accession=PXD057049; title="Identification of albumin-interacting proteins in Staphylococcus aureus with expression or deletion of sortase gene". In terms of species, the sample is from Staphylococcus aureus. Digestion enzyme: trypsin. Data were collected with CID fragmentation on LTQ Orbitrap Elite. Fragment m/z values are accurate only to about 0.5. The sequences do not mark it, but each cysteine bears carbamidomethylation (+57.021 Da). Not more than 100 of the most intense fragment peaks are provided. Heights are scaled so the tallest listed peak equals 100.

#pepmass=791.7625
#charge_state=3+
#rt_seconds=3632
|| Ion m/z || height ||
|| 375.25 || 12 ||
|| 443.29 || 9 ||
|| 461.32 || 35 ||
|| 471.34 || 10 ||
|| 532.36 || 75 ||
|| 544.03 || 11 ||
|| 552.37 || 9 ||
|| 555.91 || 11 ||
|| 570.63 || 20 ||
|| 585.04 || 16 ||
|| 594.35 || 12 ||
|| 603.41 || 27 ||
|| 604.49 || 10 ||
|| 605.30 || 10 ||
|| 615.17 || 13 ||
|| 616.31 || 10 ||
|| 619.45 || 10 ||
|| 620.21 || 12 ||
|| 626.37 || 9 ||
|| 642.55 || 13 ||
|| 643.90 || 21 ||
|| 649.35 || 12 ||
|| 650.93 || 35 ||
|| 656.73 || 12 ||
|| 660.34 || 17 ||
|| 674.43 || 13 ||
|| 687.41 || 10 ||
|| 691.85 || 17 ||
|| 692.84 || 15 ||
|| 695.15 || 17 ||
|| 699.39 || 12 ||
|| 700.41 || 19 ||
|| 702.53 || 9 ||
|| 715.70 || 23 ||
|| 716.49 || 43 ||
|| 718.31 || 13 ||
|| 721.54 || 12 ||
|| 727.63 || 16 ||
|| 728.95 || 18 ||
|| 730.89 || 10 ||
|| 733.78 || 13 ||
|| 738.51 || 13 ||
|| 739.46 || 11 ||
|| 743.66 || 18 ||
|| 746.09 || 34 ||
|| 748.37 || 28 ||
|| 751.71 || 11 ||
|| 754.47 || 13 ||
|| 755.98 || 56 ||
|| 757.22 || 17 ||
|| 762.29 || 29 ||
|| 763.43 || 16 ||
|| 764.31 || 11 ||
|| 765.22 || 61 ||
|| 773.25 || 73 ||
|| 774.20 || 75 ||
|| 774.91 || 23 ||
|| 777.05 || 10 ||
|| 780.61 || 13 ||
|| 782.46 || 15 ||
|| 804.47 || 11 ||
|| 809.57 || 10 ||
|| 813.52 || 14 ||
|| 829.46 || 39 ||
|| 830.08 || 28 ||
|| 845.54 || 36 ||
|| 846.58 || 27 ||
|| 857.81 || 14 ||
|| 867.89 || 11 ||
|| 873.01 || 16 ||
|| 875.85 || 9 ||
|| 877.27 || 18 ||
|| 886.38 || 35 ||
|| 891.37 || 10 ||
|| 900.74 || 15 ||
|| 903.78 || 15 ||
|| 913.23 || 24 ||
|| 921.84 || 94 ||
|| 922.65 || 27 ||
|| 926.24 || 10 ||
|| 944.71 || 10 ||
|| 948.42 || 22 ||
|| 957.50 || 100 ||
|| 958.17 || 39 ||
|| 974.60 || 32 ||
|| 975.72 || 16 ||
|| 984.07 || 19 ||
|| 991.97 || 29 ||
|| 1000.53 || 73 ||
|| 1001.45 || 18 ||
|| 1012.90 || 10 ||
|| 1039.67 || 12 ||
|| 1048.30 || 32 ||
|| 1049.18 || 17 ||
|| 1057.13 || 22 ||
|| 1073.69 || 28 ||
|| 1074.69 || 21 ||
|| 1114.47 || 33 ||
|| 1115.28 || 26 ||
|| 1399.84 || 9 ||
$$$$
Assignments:
957.50	b17 2+ or y9-NH3
921.84	b16 2+
532.36	y5
1000.53	b18 2+ or y18 2+
765.22	b13 2+
755.98	b13-H2O 2+
716.49	y7
829.46	b14 2+
845.54	y8
650.93	b11 2+
886.38	y16 2+ or b15 2+
461.32	y4
1114.47	b20 2+
974.60	y9
1073.69	y10
603.41	y6
1074.69	y10 iso1
700.41	b12 2+
975.72	y9 iso1
375.25	b3
544.03	b9 2+
604.49	y6 iso1
443.29	y4-H2O
1399.84	b12
Best candidate: M(+15.99)NIIDQVKQTLVEEIAASINK
Chance of being right: 99%
Mods: oxidation on M1
Formula: C102H177N27O35S
Share of listed intensity explained: 40%
Bonds covered: 10 of 20
Precursor neutral mass: 2372.266 Da
Order taken from the database: M1-I3, I4-Q9, T10-L11, S18-N20